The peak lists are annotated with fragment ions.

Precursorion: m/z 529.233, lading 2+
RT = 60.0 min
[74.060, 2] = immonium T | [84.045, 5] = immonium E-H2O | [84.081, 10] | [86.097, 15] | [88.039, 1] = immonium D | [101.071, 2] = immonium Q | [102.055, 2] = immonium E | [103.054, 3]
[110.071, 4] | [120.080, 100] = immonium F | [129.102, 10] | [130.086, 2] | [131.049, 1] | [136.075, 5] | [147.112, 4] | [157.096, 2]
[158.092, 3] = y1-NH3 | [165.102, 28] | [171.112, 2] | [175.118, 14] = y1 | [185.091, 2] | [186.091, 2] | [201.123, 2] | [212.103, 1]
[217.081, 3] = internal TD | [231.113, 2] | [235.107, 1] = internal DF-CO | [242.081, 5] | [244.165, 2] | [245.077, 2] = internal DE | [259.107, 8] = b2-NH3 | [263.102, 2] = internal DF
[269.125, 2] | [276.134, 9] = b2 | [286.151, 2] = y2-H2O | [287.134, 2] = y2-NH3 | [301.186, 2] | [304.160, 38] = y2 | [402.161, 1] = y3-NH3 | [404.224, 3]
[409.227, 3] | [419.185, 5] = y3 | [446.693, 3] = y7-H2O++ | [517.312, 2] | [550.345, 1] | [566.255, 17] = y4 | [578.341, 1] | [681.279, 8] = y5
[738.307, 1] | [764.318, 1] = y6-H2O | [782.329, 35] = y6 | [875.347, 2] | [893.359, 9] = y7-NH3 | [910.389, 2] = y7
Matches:
1) FQTDFDER (confidence 99%)
Monoisotopic mass: 1056.4512 Da | Matched intensity: 70% | Cleavages seen: 7 of 7 | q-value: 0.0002 | Source protein: SCRIB (MEDL_5101, A0A8S3Q6B9) | Residues: 323-330 | Organism: Mytilus edulis | Observed mass: 1056.451 Da

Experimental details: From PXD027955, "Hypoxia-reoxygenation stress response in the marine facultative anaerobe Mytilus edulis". Sample organism: Mytilus edulis. Proteolysis was carried out with trypsin. Instrument of acquisition: Q Exactive.